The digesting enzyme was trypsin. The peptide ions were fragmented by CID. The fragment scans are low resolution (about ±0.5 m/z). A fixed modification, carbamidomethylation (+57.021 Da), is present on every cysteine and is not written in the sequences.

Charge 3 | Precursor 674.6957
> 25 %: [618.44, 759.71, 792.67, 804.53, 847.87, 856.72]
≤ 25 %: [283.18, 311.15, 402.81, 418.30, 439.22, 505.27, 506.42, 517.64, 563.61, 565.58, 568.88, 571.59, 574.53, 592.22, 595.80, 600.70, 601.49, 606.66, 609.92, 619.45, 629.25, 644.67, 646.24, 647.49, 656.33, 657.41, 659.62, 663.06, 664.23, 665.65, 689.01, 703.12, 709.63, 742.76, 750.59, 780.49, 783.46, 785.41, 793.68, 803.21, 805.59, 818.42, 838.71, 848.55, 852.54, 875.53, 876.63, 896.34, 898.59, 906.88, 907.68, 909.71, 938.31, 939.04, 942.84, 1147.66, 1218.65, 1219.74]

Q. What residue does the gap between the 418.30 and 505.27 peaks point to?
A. Measured gap 86.97 versus residue mass 87.03: a match to serine (S).

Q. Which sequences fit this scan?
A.
1. FYQPKPGTDLAWLSAVTK (0.99)

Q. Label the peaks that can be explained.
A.
a_2 283.18
b_2 311.15
y_7²⁺ 402.81
y_4 418.30
b_3 439.22
y_5 505.27
y_5 M+1 506.42
b_10²⁺ 574.53
b_11²⁺ 609.92
y_6 618.44
y_6 M+1 619.45
b_12²⁺ 703.12
b_13²⁺ 759.71
y_15²⁺ 792.67
b_14²⁺ 803.21
y_7 804.53
y_7 M+1 805.59
b_7 818.42
b_15²⁺ 838.71
y_16-H2O²⁺ or y_16-NH3²⁺ 847.87
y_16²⁺ 856.72
y_8 875.53
y_8 M+1 876.63
b_10 1147.66
b_11 1218.65
b_11 M+1 1219.74